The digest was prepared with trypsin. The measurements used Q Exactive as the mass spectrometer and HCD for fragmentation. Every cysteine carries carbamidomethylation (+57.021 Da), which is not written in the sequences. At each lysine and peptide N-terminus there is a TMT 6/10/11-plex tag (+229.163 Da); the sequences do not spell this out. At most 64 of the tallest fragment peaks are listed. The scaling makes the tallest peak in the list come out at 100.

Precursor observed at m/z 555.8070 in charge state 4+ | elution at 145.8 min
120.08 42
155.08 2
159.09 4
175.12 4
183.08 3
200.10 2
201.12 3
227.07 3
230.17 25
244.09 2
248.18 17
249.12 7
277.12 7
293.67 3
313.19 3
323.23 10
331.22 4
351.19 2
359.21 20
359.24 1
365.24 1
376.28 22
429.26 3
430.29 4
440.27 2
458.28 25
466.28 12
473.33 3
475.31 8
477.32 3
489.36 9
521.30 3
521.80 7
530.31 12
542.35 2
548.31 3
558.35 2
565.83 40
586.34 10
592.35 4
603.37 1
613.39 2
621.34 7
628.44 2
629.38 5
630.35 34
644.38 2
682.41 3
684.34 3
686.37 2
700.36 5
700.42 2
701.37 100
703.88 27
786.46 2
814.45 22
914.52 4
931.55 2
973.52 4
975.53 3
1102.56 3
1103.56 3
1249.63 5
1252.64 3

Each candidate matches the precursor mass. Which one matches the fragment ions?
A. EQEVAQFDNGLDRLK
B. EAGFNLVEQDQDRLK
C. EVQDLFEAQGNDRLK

C fits best. Matched ions (b and y): 5 for A, 5 for B and 15 for C.

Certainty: 0.99
What each peak is: 120.08 -> immonium F | 200.10 -> int. AQ | 230.17 -> intact tag | 244.09 -> int. QD | 249.12 -> int. FE-28 | 277.12 -> int. FE | 323.23 -> y3^2 | 331.22 -> a1 | 359.21 -> b1 | 376.28 -> y1 | 430.29 -> a2 | 440.27 -> b2-18 | 458.28 -> b2 | 466.28 -> y6^2 | 489.36 -> y2 | 521.30 -> y7-18^2 | 521.80 -> y7-17^2 | 530.31 -> y7^2 | 558.35 -> a3 | 565.83 -> y8^2 | 586.34 -> b3 | 621.34 -> y14^3 | 628.44 -> y3-17 | 630.35 -> y9^2 | 684.34 -> b4-17 | 701.37 -> b4 | 703.88 -> y10^2 | 786.46 -> a5 | 814.45 -> b5 | 914.52 -> y6-17 | 931.55 -> y6